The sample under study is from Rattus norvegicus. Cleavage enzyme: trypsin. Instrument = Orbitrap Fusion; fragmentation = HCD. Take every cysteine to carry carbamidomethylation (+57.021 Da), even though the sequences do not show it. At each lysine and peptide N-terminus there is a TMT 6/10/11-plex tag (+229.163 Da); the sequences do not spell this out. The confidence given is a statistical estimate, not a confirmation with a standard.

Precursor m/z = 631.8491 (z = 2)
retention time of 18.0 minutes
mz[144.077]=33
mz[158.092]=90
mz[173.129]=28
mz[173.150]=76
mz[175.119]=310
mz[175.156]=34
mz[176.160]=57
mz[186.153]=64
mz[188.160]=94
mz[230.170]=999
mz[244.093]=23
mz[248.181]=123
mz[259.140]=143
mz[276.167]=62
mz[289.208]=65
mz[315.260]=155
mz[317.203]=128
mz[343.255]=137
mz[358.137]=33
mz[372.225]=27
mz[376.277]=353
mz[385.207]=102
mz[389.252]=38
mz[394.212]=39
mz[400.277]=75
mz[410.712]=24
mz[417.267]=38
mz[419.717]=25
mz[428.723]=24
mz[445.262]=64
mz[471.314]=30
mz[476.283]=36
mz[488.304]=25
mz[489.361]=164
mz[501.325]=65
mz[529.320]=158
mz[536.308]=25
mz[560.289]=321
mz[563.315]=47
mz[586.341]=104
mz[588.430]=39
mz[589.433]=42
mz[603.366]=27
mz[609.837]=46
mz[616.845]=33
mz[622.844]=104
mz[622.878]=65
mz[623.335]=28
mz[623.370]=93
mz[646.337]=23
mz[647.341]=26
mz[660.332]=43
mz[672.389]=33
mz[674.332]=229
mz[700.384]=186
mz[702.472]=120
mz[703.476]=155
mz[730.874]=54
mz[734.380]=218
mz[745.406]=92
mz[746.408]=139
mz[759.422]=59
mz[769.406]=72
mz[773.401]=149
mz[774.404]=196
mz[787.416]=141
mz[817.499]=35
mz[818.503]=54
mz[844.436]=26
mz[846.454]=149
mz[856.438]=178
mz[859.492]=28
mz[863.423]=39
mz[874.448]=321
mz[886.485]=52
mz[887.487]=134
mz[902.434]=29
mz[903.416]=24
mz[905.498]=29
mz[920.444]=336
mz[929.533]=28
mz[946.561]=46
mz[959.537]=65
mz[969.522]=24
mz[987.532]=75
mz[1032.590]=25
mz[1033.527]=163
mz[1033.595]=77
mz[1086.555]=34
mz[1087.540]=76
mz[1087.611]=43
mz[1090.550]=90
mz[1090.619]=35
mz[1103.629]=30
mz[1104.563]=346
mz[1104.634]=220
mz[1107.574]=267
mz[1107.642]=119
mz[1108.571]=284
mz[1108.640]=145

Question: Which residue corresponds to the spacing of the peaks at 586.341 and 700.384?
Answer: The gap is 114.043, which matches asparagine (N), residue mass 114.043.

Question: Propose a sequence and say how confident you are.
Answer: LGEGNSSITR
Confidence: 99%
Other candidates: -

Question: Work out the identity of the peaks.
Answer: {"y1-NH3": 158.09, "y1": 175.12, "whole tag": 230.17, "internal GEG": 244.09, "y2-NH3": 259.14, "y2": 276.17, "a1": 315.26, "b1": 343.26, "internal GEGN": 358.14, "y3-NH3": 372.23, "y3": 389.25, "b2": 400.28, "y4": 476.28, "a3": 501.33, "b3": 529.32, "y5": 563.32, "b4": 586.34, "parent-H2O 2+": 622.84, "parent-NH3 2+": 623.34, "y6-NH3": 660.33, "a5": 672.39, "b5": 700.38, "y7": 734.38, "a6": 759.42, "b6-H2O": 769.41, "b6": 787.42, "a7": 846.45, "b7-H2O": 856.44, "y8": 863.42, "b7": 874.45, "y9-H2O": 902.43, "y9-NH3": 903.42, "y9": 920.44, "a8": 959.54, "b8-H2O": 969.52, "b8": 987.53}
Likely also present: SQDNVIK/2 at m/z 631.38, with y1 376.28, b2 445.26, y2 489.36, b3 560.29, y3 588.43, b4 674.33, y4 702.47, b5 773.40, y5 817.50, b6 886.49